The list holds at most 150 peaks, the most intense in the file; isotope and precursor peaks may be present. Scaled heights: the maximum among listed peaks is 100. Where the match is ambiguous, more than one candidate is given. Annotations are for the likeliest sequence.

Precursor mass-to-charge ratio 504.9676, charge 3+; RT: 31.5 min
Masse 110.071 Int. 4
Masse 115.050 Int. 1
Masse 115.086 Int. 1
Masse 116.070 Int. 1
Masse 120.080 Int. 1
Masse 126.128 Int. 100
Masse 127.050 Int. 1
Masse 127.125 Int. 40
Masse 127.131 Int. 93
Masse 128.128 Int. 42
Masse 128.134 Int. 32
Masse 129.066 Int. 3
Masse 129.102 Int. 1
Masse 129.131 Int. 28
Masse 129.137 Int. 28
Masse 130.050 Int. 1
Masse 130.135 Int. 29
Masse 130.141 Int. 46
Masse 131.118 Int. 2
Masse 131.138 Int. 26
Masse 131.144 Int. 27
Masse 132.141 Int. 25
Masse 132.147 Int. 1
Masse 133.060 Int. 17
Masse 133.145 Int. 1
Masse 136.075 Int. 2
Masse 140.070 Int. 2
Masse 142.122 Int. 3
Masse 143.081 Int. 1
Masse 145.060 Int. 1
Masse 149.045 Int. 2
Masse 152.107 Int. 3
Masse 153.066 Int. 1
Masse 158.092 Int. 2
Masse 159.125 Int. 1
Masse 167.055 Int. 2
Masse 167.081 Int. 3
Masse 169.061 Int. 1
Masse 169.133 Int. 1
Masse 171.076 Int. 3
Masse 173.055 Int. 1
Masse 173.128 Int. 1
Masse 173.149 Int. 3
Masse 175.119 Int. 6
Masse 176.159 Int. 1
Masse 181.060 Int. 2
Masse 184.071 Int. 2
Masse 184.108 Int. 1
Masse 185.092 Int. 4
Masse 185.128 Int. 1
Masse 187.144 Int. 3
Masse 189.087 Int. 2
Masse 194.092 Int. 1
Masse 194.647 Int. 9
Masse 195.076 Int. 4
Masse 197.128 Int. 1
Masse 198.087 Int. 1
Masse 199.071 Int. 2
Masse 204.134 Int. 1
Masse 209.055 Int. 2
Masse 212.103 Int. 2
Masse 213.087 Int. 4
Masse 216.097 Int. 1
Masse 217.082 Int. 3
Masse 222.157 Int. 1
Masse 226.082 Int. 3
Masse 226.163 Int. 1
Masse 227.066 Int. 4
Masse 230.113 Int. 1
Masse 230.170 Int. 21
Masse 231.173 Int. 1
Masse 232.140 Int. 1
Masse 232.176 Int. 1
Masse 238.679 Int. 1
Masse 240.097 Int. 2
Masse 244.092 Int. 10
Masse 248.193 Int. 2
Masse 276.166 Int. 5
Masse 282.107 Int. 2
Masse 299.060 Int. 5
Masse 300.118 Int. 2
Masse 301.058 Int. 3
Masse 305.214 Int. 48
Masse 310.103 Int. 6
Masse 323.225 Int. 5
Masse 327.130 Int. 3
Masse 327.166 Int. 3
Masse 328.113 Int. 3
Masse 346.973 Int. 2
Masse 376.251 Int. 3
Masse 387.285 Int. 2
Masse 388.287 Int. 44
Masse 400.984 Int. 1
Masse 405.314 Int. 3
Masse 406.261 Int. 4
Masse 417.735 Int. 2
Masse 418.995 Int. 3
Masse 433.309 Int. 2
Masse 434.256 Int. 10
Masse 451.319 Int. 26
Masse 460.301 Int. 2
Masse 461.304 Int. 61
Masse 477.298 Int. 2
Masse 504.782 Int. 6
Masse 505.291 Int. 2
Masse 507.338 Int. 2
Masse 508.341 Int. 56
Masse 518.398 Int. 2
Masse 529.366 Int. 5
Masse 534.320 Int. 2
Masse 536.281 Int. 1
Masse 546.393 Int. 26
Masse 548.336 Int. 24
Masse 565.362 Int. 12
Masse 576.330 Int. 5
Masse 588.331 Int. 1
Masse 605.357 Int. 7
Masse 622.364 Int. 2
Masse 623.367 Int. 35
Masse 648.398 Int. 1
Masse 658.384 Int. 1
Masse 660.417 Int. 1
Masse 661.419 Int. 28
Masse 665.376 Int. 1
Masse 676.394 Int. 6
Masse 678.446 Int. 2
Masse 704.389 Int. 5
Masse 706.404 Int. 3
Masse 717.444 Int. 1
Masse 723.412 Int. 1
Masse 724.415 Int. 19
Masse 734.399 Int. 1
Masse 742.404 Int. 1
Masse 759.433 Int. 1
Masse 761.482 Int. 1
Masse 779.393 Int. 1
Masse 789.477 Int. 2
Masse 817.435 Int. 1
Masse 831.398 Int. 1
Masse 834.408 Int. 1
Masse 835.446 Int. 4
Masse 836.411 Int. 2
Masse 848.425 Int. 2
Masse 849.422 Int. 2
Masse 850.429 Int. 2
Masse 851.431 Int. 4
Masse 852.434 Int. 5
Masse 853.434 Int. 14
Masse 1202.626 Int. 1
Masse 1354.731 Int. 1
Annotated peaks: 126.128 [tag reporter]; 127.125 [tag reporter]; 127.131 [tag reporter]; 128.128 [tag reporter]; 128.134 [tag reporter]; 129.131 [tag reporter]; 129.137 [tag reporter]; 130.135 [tag reporter]; 130.141 [tag reporter]; 131.138 [tag reporter]; 131.144 [tag reporter]; 132.141 [tag reporter]; 132.147 [tag reporter]; 133.145 [tag reporter]; 226.163 [y1^2+]; 305.214 [intact tag]; 417.735 [y5-H2O^2+]; 433.309 [y1-H2O]; 451.319 [y1]; 508.341 [y2]; 518.398 [a2]; 529.366 [b2-NH3]; 546.393 [b2]; 605.357 [y3-H2O]; 623.367 [y3]; 661.419 [b3]; 676.394 [K(tmtpro)DQ internal]; 706.404 [y4-H2O]; 724.415 [y4]; 761.482 [a4]; 789.477 [b4]; 835.446 [y5-NH3]
Proposed peptides:
#1 LK(tmtpro)DQTDGK(tmtpro) | high, 99%
Calculated monoisotopic mass: 1511.8805 Da | Mass error: +0.3 ppm | Bonds covered: 6 of 7 | Source protein: Monofunctional C1-tetrahydrofolate synthase, mitochondrial (Mthfd1l, Q3V3R1) | Residues: 405-412 | Species: Mus musculus | Residues the ladder does not order: L1-K2

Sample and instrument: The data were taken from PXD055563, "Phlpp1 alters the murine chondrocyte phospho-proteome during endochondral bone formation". Taxonomy: Mus musculus. The sample: material: chondrocytes; extract: total protein (unenriched); fraction: 12. The proteins had been digested by trypsin. Recorded on Orbitrap Fusion Lumos.